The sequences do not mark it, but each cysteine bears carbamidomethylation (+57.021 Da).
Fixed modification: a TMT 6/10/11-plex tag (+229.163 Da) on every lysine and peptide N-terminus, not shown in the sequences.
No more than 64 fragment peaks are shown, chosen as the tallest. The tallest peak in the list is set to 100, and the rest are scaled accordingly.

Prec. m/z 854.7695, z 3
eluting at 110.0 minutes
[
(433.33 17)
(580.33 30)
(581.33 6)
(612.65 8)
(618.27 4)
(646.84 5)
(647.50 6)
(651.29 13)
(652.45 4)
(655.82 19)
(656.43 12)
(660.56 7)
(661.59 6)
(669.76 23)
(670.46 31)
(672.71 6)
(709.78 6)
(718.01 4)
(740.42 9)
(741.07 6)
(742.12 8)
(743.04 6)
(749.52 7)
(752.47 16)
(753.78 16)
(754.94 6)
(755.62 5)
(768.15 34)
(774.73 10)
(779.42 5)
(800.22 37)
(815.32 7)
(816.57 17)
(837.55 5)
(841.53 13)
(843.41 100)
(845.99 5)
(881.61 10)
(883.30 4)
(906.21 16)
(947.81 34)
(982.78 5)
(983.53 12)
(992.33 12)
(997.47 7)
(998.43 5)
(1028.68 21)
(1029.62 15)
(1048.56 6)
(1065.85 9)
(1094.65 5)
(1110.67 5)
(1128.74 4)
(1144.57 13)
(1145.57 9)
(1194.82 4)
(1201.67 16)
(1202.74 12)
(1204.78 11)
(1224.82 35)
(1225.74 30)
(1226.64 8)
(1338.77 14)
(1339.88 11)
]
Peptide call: SYYVEGTDGHPVFETAFGK, confident
Modifications: only the fixed ones; Molecular formula: C113[13C]8H174N24[15N]2O35; Cleavages seen: 8 of 18; Protein match: Beta-alanine synthase (PAPYR_7641, A0ABQ8UCJ0); Protein's organism: Paratrimastix pyriformis; Observed mass: 2561.287 Da; Cleavage: one end was not made by the enzyme
Interpreted peaks:
[
(433.33 17) y2+
(580.33 30) y3+
(581.33 6) y3+ iso1
(612.65 8) unassigned
(618.27 4) unassigned
(646.84 5) unassigned
(647.50 6) unassigned
(651.29 13) unassigned
(652.45 4) unassigned
(655.82 19) unassigned
(656.43 12) unassigned
(660.56 7) unassigned
(661.59 6) unassigned
(669.76 23) b10++
(670.46 31) unassigned
(672.71 6) unassigned
(709.78 6) unassigned
(718.01 4) unassigned
(740.42 9) unassigned
(741.07 6) unassigned
(742.12 8) unassigned
(743.04 6) unassigned
(749.52 7) unassigned
(752.47 16) y5+
(753.78 16) unassigned
(754.94 6) unassigned
(755.62 5) unassigned
(768.15 34) b12++
(774.73 10) unassigned
(779.42 5) unassigned
(800.22 37) unassigned
(815.32 7) unassigned
(816.57 17) unassigned
(837.55 5) y14-H2O++
(841.53 13) b13++
(843.41 100) unassigned
(845.99 5) unassigned
(881.61 10) y6+
(883.30 4) unassigned
(906.21 16) b14++
(947.81 34) b15-H2O++
(982.78 5) unassigned
(983.53 12) unassigned
(992.33 12) b16++
(997.47 7) unassigned
(998.43 5) unassigned
(1028.68 21) y7+
(1029.62 15) unassigned
(1048.56 6) unassigned
(1065.85 9) b17++
(1094.65 5) unassigned
(1110.67 5) y8-NH3+
(1128.74 4) unassigned
(1144.57 13) b8+
(1145.57 9) b8+ iso1
(1194.82 4) unassigned
(1201.67 16) b9+
(1202.74 12) b9+ iso1
(1204.78 11) unassigned
(1224.82 35) y9+
(1225.74 30) y9+ iso1
(1226.64 8) unassigned
(1338.77 14) b10+
(1339.88 11) b10+ iso1
]

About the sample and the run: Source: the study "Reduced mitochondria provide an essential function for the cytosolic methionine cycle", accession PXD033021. The sample is from Paratrimastix pyriformis. Conditions of this sample: material: cells; tmt channels: differential centrifugation subcellular fractions (LOPIT). Protease for the digest: trypsin. The peptide ions were fragmented by CID; the mass spectrometer was Orbitrap Fusion. Low-resolution MS/MS; allow 0.5 m/z on fragment masses.